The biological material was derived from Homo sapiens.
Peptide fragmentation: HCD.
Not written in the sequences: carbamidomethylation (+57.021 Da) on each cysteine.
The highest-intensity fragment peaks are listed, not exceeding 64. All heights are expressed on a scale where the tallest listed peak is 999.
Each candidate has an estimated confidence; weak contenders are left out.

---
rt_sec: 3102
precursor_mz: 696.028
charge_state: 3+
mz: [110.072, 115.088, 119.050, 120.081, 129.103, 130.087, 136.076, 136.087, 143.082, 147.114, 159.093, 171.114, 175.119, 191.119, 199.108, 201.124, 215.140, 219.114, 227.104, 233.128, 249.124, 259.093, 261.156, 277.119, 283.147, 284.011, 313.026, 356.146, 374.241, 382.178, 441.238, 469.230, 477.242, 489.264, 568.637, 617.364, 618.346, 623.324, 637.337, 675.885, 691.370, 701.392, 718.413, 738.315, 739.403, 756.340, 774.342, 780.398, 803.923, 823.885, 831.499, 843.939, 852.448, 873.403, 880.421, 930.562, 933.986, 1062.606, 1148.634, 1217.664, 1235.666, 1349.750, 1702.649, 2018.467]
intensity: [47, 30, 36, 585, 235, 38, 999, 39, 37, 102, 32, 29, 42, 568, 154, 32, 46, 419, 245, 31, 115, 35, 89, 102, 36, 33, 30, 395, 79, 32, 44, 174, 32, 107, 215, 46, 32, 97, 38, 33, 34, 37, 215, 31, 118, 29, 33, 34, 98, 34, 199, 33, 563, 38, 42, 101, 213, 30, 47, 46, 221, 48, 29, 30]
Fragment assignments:
y(9) 1062.606
y(12) +ISS 1349.750
b(2) +AF 219.114
b(3) +Y 382.178
y(15)-H2O^2+ 843.939
a(2) 191.119
internal-PEE 356.146
internal-PEEI 469.230
imm(F) 120.081
imm(Y) 136.076
Proposed peptide: AFYPEEISSMVLTKLKET
Estimated confidence: about even
Not ruled out: none
Neutral mass: 2085.062 Da